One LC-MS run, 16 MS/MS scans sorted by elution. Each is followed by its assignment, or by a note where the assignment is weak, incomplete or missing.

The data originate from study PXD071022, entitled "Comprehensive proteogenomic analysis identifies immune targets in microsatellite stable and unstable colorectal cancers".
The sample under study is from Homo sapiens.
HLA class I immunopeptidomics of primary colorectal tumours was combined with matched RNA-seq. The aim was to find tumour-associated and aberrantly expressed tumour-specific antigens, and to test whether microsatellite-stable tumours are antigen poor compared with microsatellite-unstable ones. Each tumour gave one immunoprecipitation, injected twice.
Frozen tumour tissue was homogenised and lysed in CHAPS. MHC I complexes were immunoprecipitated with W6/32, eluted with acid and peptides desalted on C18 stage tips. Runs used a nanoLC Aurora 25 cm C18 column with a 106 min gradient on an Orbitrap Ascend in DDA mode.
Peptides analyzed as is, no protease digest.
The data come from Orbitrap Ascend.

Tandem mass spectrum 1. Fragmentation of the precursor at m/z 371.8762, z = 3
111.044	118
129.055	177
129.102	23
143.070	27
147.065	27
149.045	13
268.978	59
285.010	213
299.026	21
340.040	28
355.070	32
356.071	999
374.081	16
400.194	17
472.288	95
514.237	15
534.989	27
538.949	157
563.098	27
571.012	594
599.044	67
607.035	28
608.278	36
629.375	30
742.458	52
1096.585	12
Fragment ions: none
ID: no peptide assigned

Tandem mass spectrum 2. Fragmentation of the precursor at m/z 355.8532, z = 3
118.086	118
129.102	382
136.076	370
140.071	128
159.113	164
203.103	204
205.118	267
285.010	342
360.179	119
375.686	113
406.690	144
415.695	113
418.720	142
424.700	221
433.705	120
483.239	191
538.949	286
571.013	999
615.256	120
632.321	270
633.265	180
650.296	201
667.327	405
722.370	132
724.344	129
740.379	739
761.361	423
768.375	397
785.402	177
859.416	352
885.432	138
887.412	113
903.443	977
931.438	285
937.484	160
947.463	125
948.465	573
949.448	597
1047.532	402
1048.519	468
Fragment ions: 948.465 = b8, 667.327 = b6-NH3, 768.375 = b7-NH3, 136.076 = imm(Y), 931.438 = b8-NH3, 785.402 = b7, 937.484 = y8, 118.086 = y1
ID: QERGGRTYV (medium, 65%)

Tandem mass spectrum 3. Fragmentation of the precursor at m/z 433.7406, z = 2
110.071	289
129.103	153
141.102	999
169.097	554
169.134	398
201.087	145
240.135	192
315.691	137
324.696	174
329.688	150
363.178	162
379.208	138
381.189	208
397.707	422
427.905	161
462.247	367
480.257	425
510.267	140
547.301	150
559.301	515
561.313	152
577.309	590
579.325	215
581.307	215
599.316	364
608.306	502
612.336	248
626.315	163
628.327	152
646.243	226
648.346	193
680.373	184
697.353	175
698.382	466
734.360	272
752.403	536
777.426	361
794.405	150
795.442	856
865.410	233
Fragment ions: 141.102 = a2, 795.442 = y8, 577.309 = int PVAAHT, 169.097 = b2, 698.382 = y7, 599.316 = y6, 777.426 = y8-H2O, 110.071 = imm(H), 581.307 = y6-H2O, 381.189 = int AAHT, 648.346 = b7, 680.373 = y7-H2O, 547.301 = b6, 510.267 = y5-H2O, 379.208 = int VAAH
ID: APVAAHTVT (fairly high, 95%)
Modified residues: none
Protein: Zinc finger RNA-binding protein (ZFR, Q96KR1)
Protein's organism: Homo sapiens

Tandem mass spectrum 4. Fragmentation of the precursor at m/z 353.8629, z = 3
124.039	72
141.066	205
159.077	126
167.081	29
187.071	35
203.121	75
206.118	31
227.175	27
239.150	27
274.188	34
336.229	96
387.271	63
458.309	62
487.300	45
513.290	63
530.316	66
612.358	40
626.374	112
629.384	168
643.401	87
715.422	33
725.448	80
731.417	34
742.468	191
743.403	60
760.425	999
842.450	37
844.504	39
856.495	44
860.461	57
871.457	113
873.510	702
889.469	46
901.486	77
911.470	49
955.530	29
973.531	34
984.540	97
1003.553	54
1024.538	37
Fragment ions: 873.510 = y7, 742.468 = y6, 159.077 = a2, 626.374 = y5-NH3, 984.540 = y8-H2O, 643.401 = y5, 725.448 = y6-NH3, 487.300 = y4, 187.071 = b2
ID: GEMVRQARI (fairly high, 95%)
Modified residues: none
Protein: Talin-1 (TLN1, Q9Y490)
Protein's organism: Homo sapiens

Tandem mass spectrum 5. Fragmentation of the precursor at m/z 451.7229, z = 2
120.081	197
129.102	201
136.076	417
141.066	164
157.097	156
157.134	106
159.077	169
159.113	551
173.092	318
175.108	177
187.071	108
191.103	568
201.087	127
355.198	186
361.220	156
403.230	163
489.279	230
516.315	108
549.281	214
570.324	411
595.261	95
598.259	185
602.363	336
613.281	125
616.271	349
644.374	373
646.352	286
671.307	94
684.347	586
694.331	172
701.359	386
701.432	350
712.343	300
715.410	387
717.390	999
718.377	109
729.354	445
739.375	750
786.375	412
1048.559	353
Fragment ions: 684.347 = a7, 191.103 = y2, 173.092 = y2-H2O, 712.343 = b7, 120.081 = imm(F), 694.331 = b7-H2O, 613.281 = b6, 595.261 = b6-H2O
ID: GPHSSFVTA (medium, 70%)

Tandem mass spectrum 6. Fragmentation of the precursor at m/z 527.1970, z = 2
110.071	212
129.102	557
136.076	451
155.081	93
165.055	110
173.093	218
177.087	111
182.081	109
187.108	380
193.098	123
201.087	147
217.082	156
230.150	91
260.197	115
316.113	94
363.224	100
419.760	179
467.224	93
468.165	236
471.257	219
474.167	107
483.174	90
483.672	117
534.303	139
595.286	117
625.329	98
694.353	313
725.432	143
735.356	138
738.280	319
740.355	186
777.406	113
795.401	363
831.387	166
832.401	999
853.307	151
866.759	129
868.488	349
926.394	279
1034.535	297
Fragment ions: none
ID: no reliable match
Part of the spectrum fits: SEIHQVTKI, charge 2, m/z 527.80; its peaks: 217.082 = b2, 260.197 = y2, 467.224 = b4, 595.286 = b5, 694.353 = b6, 725.432 = y6, 795.401 = b7

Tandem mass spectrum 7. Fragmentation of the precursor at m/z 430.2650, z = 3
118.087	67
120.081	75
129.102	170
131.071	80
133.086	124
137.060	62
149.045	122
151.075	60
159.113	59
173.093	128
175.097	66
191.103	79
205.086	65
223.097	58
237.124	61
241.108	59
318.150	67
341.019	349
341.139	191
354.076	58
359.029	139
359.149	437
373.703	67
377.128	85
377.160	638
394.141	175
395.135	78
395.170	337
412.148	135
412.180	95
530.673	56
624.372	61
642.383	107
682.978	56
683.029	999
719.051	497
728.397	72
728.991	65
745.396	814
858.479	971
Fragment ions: none
ID: no reliable match

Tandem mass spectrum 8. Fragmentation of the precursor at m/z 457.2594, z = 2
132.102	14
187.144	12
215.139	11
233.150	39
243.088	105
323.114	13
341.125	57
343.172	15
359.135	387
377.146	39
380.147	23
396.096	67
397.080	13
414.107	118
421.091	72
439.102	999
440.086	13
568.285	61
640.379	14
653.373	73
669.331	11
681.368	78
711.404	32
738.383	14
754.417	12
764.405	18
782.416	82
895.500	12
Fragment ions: 782.416 = b7, 681.368 = b6, 653.373 = a6, 568.285 = b5, 233.150 = y2, 764.405 = b7-H2O, 343.172 = b3, 132.102 = y1, 754.417 = a7, 215.139 = y2-H2O
ID: GERPQITI (fairly high, 85%)
Modified residues: none
Protein: Histone acetyltransferase KAT5 (KAT5, Q92993)
Protein's organism: Homo sapiens

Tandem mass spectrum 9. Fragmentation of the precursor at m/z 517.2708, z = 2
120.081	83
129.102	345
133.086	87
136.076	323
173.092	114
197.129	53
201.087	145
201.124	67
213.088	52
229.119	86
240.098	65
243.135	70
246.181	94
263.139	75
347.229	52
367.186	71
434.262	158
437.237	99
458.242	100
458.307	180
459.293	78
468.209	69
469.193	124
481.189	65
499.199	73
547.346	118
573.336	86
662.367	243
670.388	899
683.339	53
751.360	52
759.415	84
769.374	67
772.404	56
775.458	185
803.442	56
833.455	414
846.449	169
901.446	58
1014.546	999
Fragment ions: 670.388 = y6, 833.455 = y7, 136.076 = imm(Y), 458.307 = y4, 201.087 = b2, 173.092 = a2, 573.336 = y5
ID: AEYPDGRII (fairly high, 95%)
Modified residues: none
Protein: N-acetyltransferase ESCO1 (ESCO1, Q5FWF5)
Protein's organism: Homo sapiens

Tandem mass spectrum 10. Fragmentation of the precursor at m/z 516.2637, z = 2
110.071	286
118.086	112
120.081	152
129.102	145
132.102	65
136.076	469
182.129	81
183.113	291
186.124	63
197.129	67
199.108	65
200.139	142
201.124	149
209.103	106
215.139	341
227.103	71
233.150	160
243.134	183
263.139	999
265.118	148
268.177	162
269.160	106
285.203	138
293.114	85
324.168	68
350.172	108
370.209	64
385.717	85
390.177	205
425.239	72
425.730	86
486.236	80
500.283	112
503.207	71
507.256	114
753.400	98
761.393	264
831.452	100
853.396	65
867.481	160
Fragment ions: none
ID: unknown

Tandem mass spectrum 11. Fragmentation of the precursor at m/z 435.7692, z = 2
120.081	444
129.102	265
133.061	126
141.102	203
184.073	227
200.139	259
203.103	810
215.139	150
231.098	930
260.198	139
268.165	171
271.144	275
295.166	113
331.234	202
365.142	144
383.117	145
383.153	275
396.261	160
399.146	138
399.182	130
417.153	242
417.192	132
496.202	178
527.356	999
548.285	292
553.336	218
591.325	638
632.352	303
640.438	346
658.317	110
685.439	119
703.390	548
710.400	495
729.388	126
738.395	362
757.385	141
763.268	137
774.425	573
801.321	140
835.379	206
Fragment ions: 527.356 = y5, 231.098 = b2, 203.103 = a2, 640.438 = y6, 331.234 = y3, 268.165 = int PVA, 396.261 = int PVAK, 260.198 = y2
ID: TEIPVAKI (medium, 75%)

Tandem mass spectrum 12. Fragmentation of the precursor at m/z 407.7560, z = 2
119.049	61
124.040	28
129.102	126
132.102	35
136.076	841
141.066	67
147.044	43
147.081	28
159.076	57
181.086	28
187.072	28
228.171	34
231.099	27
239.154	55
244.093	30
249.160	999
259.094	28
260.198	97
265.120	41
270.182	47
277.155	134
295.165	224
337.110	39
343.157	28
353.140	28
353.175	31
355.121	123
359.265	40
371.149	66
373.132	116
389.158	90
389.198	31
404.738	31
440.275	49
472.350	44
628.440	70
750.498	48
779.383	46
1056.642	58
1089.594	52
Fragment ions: 260.198 = y2, 628.440 = y6, 159.076 = a2, 472.350 = y4, 359.265 = y3, 132.102 = y1, 244.093 = b3, 187.072 = b2
ID: GEGVIVKI (fairly high, 90%)
Modified residues: none

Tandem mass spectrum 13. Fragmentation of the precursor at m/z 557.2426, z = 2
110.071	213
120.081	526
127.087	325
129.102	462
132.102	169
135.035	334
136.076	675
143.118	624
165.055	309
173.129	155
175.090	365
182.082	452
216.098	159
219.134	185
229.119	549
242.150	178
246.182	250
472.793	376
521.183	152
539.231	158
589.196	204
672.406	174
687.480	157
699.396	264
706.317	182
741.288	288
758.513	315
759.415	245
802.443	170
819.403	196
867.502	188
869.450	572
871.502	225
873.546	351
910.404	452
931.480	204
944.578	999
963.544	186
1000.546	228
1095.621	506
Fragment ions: none
ID: no reliable match
Part of the spectrum fits: GLADASLLKKV, charge 2, m/z 557.85; its peaks: 242.150 = b3, 246.182 = y2, 687.480 = y6, 758.513 = y7, 873.546 = y8, 944.578 = y9

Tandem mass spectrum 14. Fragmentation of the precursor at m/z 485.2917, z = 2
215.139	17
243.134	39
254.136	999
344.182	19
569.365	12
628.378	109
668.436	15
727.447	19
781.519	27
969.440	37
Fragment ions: 628.378 = y6, 243.134 = b2, 727.447 = y7, 215.139 = a2
ID: LEVPGLRSV (medium, 75%) or EIRKVEPV (very low, 10%)
More than one sequence is compatible with the scan.

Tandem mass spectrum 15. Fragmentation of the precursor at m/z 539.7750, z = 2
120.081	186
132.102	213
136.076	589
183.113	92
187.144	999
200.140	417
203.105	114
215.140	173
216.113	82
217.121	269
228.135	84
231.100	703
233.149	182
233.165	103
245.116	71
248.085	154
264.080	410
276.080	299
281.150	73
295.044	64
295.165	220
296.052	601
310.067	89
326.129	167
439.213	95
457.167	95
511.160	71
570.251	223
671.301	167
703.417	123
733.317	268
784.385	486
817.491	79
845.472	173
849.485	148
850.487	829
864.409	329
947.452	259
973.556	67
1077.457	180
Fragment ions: 187.144 = a2, 136.076 = imm(Y), 784.385 = b7, 864.409 = y7, 947.452 = b8, 295.165 = y2, 132.102 = y1, 215.140 = b2, 671.301 = b6, 326.129 = int MGH, 457.167 = int MGHM, 439.213 = int LMGH
ID: TLMGHMLYL (medium, 80%)

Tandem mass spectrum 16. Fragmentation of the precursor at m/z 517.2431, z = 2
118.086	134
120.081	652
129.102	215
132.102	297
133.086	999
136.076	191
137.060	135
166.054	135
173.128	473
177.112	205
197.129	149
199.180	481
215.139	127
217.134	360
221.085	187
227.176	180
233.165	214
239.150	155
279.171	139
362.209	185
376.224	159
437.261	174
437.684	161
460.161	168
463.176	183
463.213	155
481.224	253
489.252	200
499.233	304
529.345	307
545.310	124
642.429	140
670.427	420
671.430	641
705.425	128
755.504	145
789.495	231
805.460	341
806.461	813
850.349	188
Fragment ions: none
ID: no peptide assigned